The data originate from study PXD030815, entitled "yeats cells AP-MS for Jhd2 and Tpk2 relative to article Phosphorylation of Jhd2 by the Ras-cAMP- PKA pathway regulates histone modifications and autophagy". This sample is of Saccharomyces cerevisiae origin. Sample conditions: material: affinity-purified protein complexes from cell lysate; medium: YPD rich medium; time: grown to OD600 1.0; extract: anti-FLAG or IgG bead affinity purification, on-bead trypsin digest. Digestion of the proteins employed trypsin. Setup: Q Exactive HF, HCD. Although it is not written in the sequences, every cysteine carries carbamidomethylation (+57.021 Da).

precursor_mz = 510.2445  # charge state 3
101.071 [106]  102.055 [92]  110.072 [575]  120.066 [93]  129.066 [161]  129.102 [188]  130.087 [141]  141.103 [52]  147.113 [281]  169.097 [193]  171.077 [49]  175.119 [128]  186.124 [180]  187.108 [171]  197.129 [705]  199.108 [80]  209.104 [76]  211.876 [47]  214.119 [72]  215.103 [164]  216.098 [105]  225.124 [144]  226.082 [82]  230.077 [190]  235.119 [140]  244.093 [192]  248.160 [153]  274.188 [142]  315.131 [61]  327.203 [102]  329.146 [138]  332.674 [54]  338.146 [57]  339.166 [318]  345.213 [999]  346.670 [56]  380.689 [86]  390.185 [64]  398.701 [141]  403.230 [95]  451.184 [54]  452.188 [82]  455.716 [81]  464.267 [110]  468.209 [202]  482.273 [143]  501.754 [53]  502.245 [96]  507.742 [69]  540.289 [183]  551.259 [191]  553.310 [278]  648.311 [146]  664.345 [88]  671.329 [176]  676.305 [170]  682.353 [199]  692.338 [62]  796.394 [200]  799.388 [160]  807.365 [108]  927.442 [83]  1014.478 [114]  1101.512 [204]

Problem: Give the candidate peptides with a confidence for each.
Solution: VDNVSSQQMHEVR
Probability: 99%

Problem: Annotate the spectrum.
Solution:
110.07: immonium H
1101.51: y9
551.26: y9 2+
540.29: y4
671.33: y5
187.11: a2
215.10: b2
799.39: y6
274.19: y2
329.15: b3
175.12: y1
1014.48: y8
101.07: immonium Q
403.23: y3
102.06: immonium E
927.44: y7
455.72: y7-NH3 2+
507.74: y8 2+